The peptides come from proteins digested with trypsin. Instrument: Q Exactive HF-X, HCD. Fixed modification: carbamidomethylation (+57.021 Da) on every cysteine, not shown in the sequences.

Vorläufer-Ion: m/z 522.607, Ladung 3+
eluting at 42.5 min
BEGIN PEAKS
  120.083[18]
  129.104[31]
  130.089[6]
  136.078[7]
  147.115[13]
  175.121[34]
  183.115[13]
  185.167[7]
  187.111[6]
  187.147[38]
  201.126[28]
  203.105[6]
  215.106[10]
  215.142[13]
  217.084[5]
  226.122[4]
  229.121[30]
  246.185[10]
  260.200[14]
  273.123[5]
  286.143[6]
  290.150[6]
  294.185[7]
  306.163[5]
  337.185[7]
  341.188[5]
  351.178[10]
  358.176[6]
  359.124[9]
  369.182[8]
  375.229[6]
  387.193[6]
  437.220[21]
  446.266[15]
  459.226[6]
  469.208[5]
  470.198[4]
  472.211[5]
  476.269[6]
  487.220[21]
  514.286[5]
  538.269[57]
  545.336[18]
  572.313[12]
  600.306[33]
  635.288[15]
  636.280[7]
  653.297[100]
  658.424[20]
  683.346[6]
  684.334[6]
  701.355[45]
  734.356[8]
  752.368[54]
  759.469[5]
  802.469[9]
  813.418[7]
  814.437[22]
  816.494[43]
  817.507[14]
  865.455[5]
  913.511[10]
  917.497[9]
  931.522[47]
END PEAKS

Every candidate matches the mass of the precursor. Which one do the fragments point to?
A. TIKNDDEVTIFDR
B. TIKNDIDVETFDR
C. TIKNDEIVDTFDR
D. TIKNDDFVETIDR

Choice C (TIKNDEIVDTFDR). The b and y ions that match come to 5 for A, 6 for B, 13 for C and 4 for D.

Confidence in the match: near certain
Peaks accounted for: imm F = 120.083; y1 = 175.121; internal VD-CO = 187.111; a2 = 187.147; internal VD = 215.106; b2 = 215.142; internal DT = 217.084; y2-NH3 = 273.123; y2 = 290.150; b6^2 = 351.178; internal KND = 358.176; internal NDE = 359.124; y3 = 437.220; internal NDEI = 472.211; internal KNDE = 487.220; y4 = 538.269; b5 = 572.313; y5-H2O = 635.288; y5 = 653.297; b6-H2O = 683.346; b6-NH3 = 684.334; b6 = 701.355; y6-H2O = 734.356; y6 = 752.368; b7 = 814.437; y7 = 865.455; b8 = 913.511
Looks chimeric with: IDGTLVAEVK/2 at m/z 522.81, with y1 = 147.115; b2 = 229.121; y2 = 246.185; b3 = 286.143; y3 = 375.229; b4 = 387.193; y4 = 446.266; y5 = 545.336; y6 = 658.424; y7 = 759.469; y8 = 816.494; y9 = 931.522